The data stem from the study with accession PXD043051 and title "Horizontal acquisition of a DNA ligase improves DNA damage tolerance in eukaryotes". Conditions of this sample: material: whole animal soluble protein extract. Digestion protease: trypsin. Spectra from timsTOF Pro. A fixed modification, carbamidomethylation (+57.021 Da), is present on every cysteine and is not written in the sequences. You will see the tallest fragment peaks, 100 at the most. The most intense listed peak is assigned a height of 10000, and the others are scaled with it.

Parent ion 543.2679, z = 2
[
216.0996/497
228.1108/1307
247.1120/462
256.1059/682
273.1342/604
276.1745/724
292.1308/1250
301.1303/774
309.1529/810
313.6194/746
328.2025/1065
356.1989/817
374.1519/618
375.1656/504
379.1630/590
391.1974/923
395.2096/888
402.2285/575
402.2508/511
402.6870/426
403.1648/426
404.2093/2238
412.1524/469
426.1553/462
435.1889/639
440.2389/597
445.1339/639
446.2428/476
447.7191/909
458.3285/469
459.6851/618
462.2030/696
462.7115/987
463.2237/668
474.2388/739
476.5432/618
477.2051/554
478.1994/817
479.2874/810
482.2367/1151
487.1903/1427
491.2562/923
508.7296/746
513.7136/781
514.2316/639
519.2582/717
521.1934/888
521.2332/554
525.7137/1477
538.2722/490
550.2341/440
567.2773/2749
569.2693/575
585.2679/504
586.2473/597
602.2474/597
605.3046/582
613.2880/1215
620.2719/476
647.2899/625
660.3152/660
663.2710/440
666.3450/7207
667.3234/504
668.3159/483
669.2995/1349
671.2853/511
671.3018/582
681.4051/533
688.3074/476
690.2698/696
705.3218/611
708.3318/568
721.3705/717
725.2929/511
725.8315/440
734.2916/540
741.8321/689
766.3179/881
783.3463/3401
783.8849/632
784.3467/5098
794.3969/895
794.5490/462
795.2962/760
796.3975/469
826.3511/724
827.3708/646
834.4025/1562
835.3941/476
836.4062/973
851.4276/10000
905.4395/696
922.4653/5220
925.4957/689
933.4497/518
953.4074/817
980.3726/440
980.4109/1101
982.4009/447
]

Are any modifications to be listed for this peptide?
No, nothing to report.

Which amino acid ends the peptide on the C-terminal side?
Lysine, written K.

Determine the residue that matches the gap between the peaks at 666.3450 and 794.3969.
That is a gap of 128.0519, so it matches glutamine (Q) (residue mass 128.0586).

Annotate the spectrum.
404.2093,y4
567.2773,y5
666.3450,y6
794.3969,y7
851.4276,y8
922.4653,y9
292.1308,b3
519.2582,b5
834.4025,y8-NH3
905.4395,y9-NH3
403.1648,b4-NH3
391.1974,int QVY

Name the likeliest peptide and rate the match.
YAGQVYEAGK 99%

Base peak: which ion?
It is y8 at m/z 851.4276: the last 8 residues (GQVYEAGK), charge 1+.

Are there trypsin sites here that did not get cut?
None.

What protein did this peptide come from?
Uncharacterized protein (IZO911_LOCUS27947, A0A814VD50, Adineta steineri), residues 688 to 697 (not unique: other genes encoding it, 3).

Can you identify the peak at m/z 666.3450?
That's y6 at m/z 666.3450, in other words the last 6 residues (VYEAGK), charge 1+.